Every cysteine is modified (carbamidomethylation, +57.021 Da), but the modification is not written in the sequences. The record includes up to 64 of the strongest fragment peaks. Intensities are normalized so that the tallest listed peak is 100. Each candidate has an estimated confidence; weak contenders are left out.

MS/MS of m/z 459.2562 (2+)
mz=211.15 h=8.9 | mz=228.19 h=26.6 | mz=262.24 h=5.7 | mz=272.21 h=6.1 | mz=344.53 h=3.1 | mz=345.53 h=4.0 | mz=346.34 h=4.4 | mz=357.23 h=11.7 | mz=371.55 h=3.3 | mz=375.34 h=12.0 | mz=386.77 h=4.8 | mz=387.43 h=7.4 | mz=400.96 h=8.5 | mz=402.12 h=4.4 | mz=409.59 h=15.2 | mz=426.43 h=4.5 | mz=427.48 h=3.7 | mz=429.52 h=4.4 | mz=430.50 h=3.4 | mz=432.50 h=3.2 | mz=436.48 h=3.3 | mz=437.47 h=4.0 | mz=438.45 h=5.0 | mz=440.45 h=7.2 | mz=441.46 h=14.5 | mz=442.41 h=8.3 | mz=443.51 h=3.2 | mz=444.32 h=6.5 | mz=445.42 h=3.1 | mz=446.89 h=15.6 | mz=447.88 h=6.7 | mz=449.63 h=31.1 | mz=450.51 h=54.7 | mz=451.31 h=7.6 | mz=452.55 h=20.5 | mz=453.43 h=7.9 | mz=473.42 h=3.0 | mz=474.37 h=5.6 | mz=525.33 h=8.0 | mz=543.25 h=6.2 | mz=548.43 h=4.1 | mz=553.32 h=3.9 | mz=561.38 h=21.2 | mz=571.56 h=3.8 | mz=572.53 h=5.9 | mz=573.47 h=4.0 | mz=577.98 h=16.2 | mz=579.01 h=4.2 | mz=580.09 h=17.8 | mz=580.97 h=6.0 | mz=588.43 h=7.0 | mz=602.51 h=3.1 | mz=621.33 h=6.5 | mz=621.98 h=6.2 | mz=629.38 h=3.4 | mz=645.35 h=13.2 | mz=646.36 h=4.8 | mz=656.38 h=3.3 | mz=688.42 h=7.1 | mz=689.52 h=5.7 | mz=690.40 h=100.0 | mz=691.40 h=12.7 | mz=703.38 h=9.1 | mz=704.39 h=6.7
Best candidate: VQESVLSR
How sure: secure, 99%
PTMs: none
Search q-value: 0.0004
Organism: Magallana gigas
Explained peaks: y2 = 262.24 | y3 = 375.34 | y4 = 474.37 | y5 = 561.38 | y6 = 690.40 | b2 = 228.19 | b3 = 357.23 | b4 = 444.32 | b6 = 656.38 | b2-NH3 = 211.15 | b5-H2O = 525.33 | prec-H2O++ = 450.51 | y6 13C = 691.40

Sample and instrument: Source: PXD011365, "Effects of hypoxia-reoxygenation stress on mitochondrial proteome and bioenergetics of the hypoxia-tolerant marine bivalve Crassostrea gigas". Species of origin: Magallana gigas. Recorded for this sample: material: gill mitochondria; extract: phosphoprotein-enriched mitochondrial proteins. The digest was prepared with trypsin. The fragment scans are low resolution (about ±0.5 m/z).